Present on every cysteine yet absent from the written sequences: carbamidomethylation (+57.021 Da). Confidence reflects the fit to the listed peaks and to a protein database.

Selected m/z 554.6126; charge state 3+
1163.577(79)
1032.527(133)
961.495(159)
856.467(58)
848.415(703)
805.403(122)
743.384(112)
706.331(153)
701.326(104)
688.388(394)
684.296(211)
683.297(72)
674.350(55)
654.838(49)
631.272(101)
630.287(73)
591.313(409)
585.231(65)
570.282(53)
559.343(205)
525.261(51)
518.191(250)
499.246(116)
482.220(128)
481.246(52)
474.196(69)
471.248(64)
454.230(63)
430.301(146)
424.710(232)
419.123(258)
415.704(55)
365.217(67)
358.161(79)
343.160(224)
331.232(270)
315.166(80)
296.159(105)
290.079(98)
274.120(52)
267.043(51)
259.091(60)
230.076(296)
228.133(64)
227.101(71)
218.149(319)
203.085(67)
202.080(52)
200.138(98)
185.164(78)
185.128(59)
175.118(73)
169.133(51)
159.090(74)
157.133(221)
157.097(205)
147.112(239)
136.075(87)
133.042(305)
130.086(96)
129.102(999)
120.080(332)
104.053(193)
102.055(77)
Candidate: GVDNLMAICEEVIAK
How sure: 99%
Calculated monoisotopic mass: 1660.8164 Da; Mass error: -0.3 ppm; Protein's organism: Marchantia polymorpha
Matched peaks:
1163.577(79) = y10
1032.527(133) = y9
961.495(159) = y8
856.467(58) = ?
848.415(703) = y7
805.403(122) = ?
743.384(112) = ?
706.331(153) = ?
701.326(104) = b7
688.388(394) = y6
684.296(211) = b7-NH3
683.297(72) = ?
674.350(55) = ?
654.838(49) = ?
631.272(101) = ?
630.287(73) = b6
591.313(409) = ?
585.231(65) = ?
570.282(53) = ?
559.343(205) = y5
525.261(51) = ?
518.191(250) = internal-CEEV
499.246(116) = b5
482.220(128) = b5-NH3
481.246(52) = y8++
474.196(69) = internal-DNLM
471.248(64) = ?
454.230(63) = ?
430.301(146) = y4
424.710(232) = y7++
419.123(258) = internal-CEE
415.704(55) = y7-H2O++
365.217(67) = ?
358.161(79) = internal-EEV
343.160(224) = internal-DNL
331.232(270) = y3
315.166(80) = ?
296.159(105) = ?
290.079(98) = internal-CE
274.120(52) = internal-IC
267.043(51) = ?
259.091(60) = internal-EE
230.076(296) = internal-DN
228.133(64) = internal-NL
227.101(71) = ?
218.149(319) = y2
203.085(67) = internal-MA
202.080(52) = internal-DN-CO
200.138(98) = y2-H2O
185.164(78) = ?
185.128(59) = internal-AI
175.118(73) = ?
169.133(51) = ?
159.090(74) = ?
157.133(221) = internal-AI-CO
157.097(205) = b2
147.112(239) = y1
136.075(87) = ?
133.042(305) = Imm-C(cam)
130.086(96) = y1-NH3
129.102(999) = a2
120.080(332) = ?
104.053(193) = Imm-M
102.055(77) = Imm-E

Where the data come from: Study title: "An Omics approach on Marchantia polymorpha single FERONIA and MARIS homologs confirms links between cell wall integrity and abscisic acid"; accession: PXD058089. The sample derives from Marchantia polymorpha. Recorded for this sample: run type: fraction series; material: thallus with rhizoids; pooled conditions: Tak-1, Tak-2, Mpfer-1, Mpmri-1; extract: strong cation exchange fractionation; fraction: SCX fraction 6. Digestion protease: trypsin. Fragmentation was carried out by HCD, with Q Exactive Plus as the instrument.